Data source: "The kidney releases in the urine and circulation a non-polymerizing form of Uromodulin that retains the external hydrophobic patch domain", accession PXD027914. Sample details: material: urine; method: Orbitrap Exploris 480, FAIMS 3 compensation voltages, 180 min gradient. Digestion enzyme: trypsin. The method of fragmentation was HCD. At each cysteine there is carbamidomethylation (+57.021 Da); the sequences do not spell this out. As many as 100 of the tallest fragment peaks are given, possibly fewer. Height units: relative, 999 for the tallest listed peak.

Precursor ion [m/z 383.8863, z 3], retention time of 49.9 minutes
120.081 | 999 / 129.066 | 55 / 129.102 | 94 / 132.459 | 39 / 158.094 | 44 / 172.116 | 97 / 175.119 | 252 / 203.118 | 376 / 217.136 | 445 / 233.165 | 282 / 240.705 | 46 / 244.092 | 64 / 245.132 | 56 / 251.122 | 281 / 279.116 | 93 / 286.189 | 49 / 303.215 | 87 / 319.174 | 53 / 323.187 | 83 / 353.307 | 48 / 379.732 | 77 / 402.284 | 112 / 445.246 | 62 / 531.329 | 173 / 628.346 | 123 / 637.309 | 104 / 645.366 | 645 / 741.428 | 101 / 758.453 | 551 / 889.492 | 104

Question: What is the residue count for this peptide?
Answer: The peptide is 9 residues long.

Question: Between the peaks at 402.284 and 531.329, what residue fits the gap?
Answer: The separation is 129.045, consistent with glutamate (E) at residue mass 129.043.

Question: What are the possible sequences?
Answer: LFMLNEVKR
How sure: 99%
Other contenders: none found

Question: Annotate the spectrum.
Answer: imm F (120.081) | y1-NH3 (158.094) | y1 (175.119) | internal ML-CO (217.136) | a2 (233.165) | internal NE (244.092) | internal ML (245.132) | internal FM-CO (251.122) | internal FM (279.116) | y2-NH3 (286.189) | y2 (303.215) | y5^2 (323.187) | y6^2 (379.732) | y3 (402.284) | y7^2 (445.246) | y4 (531.329) | y5-NH3 (628.346) | y5 (645.366) | y6-NH3 (741.428) | y6 (758.453) | y7 (889.492)

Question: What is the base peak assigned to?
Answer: m/z: 120.081 | Ion: imm F | Description: the immonium ion of phenylalanine

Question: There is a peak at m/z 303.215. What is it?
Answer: Ion y2 is the peak at m/z 303.215: the last 2 residues (KR), charge 1+.

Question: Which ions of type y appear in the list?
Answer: y1, y2, y3, y4, y5, y6 and y7.